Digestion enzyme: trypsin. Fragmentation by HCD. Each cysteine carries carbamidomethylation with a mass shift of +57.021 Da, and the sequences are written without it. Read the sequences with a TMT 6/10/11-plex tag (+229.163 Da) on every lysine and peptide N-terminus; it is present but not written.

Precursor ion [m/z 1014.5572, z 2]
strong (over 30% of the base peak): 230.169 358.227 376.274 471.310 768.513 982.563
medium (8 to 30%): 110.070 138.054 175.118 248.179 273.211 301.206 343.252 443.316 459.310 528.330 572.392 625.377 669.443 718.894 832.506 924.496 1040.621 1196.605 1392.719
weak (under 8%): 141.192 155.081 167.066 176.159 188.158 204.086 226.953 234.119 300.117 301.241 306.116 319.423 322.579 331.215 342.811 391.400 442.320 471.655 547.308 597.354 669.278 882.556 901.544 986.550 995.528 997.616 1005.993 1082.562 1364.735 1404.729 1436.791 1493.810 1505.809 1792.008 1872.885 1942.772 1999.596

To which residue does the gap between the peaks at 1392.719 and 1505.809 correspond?
Gap: 113.090 | Match: leucine or isoleucine (L/I) | Residue mass: 113.084

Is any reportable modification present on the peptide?
Yes, oxidation on M15.

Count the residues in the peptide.
Residue count: 16.

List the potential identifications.
AGIGPPSDASNPVLM[Oxidation]K
Certainty: firm, 99%
Competing matches: none close

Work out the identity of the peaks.
230.17 = intact tag | 273.21 = a1 | 300.12 = int PSD | 301.21 = b1 | 358.23 = b2 | 376.27 = y1 | 443.32 = a3 | 459.31 = y2-CH4SO | 471.31 = b3 | 528.33 = b4 | 572.39 = y3-CH4SO | 625.38 = b5 | 768.51 = y5-CH4SO | 832.51 = y5 | 882.56 = y6-CH4SO | 924.50 = b8 | 982.56 = p-CH4SO^2 | 995.53 = b9 | 1040.62 = y8-CH4SO | 1082.56 = b10 | 1196.61 = b11 | 1364.74 = a13 | 1392.72 = b13 | 1436.79 = y12-CH4SO | 1493.81 = y13-CH4SO | 1505.81 = b14

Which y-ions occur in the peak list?
y1 and y5.

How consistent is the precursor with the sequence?
Against the calculated m/z of 1014.5636, the error is -6.3 ppm.

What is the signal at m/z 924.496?
What appears at m/z 924.496 is b8, namely the first 8 residues (AGIGPPSD), charge 1+.

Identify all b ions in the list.
b1, b2, b3, b4, b5, b8, b9, b10, b11, b13 and b14.